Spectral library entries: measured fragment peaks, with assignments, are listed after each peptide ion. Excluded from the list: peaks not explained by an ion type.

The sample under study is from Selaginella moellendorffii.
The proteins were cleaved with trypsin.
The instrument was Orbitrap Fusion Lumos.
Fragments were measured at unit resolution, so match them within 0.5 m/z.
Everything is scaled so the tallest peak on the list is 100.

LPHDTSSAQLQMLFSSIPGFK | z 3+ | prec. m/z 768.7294
448.39	72	y4
449.46	14	y4 isotope
561.50	21	y5
590.13	23	b11++
648.55	30	y6
655.68	55	b12++
703.13	21	b13-H2O++
712.20	78	b13++
735.59	36	y7
736.65	18	y7 isotope
785.69	19	b14++
829.20	27	b15++
863.80	39	b16-H2O++
872.79	28	b16++
882.70	69	y8
883.70	27	y8 isotope
929.35	100	b17++
995.82	35	y9
1079.99	19	b20++
1126.85	15	y10
Est. probability: 99%

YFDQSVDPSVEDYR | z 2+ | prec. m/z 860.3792
338.26	16	y2
582.43	15	y4
722.48	23	b6-H2O
740.50	24	b6
768.68	8	y6
837.60	26	b7-H2O
851.66	48	precursor-H2O++
865.65	22	y7
866.69	9	y7 isotope
924.59	11	a8
980.67	100	y8
981.73	21	y8 isotope
1079.74	35	y9
1166.84	31	y10
1167.73	15	y10 isotope
1294.95	9	y11
Est. probability: 99%

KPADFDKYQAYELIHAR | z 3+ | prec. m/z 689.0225
383.34	9	y3
496.43	14	y4
497.50	5	y4 isotope
609.58	18	y5
610.48	6	y5 isotope
632.74	7	y10++
664.74	14	b11++
674.65	12	b6
675.51	5	b6 isotope
738.59	21	y6
739.57	11	y6 isotope
785.78	16	b13++
802.58	6	b7
827.89	20	y13++
885.36	25	y14++
901.75	28	y7
902.73	16	y7 isotope
910.84	9	b15++
920.91	35	y15++
965.65	4	b8
969.46	100	y16++
972.76	22	y8
973.74	11	y8 isotope
1100.84	6	y9
Est. probability: 99%

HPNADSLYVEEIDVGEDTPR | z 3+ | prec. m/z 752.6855
599.53	14	y5-H2O
617.50	24	y5
628.60	42	b11++
656.53	27	y6-H2O
674.57	75	y6
675.57	26	y6 isotope
684.82	49	b12++
717.61	14	b7-H2O
735.66	39	b7
736.58	14	b7 isotope
742.63	30	b13++
773.57	19	y7
792.35	100	b14++
820.55	26	b15++
885.37	31	b16++
888.64	36	y8
889.59	14	y8 isotope
898.65	16	b8
942.87	31	b17++
993.38	96	b18++
997.71	23	b9
998.70	14	b9 isotope
1255.84	14	b11
Est. probability: 99%

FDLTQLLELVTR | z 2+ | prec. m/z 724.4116
263.20	7	b2
375.33	29	y3
459.36	12	b4-H2O
477.40	18	b4
488.43	61	y4
489.43	13	y4 isotope
584.70	16	y10-H2O++
587.42	18	b5-H2O
593.49	12	y10++
605.48	24	b5
617.53	100	y5
618.55	16	y5 isotope
690.56	6	a6
700.54	33	b6-H2O
712.62	10	y6-H2O
715.58	94	precursor-H2O++
730.63	51	y6
731.63	19	y6 isotope
813.66	27	b7-H2O
814.71	17	b7-H2O isotope
825.81	7	y7-H2O
831.66	41	b7
832.65	15	b7 isotope
843.76	93	y7
844.71	26	y7 isotope
942.72	12	b8-H2O
943.74	9	b8-H2O isotope
960.72	42	b8
961.68	14	b8 isotope
971.80	76	y8
972.77	27	y8 isotope
1055.81	13	y9-NH3 or b9-H2O
1072.87	58	y9
1154.86	9	b10-H2O
1172.89	50	b10
1173.91	22	b10 isotope
1185.97	14	y10
1186.91	6	y10 isotope
1273.92	11	b11
Est. probability: 99%